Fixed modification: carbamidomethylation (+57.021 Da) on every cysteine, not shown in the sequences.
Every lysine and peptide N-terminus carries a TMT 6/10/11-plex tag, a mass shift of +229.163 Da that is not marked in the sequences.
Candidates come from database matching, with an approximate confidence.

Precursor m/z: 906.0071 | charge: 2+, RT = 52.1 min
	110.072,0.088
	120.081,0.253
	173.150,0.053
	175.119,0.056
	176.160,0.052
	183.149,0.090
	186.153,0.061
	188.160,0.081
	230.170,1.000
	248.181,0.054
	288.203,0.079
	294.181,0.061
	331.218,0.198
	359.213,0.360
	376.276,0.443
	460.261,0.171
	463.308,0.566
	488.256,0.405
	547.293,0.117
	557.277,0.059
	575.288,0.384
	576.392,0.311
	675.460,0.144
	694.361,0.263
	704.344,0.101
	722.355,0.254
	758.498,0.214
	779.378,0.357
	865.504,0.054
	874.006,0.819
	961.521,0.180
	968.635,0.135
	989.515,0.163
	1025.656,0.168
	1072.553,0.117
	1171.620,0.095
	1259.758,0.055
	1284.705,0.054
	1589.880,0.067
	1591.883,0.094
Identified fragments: y1 +K (376.276) | y2 +S (463.308) | y3 +I (576.392) | y4 +V (675.460) | b1 +E (359.213) | b2 +E (488.256) | b3 +S (575.288) | b4 +F (722.355) | b5 +G (779.378) | b7 +PI (989.515) | y5-CH4SO (758.498) | y7-CH4SO (968.635) | y8-CH4SO (1025.656) | y10-CH4SO (1259.758) | b3-H2O (557.277) | b4-H2O (704.344) | b8-CH4SO (1072.553) | b9-CH4SO (1171.620) | b10-CH4SO (1284.705) | a1 (331.218) | a2 (460.261) | a3 (547.293) | a4 (694.361) | a7 (961.521) | precursor-CH4SO^2+ (874.006) | imm F (120.081) | intact tag (230.170)
Candidate: EESFGPIM[+15.9949]VISK (confidence 99%)
PTMs: oxidation on M8
Backbone bonds with an ion: 10 of 11

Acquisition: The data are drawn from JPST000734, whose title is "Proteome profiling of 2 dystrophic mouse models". The sample was obtained from Mus musculus. The digest was prepared with trypsin. Instrument: Q Exactive (fragmentation by HCD).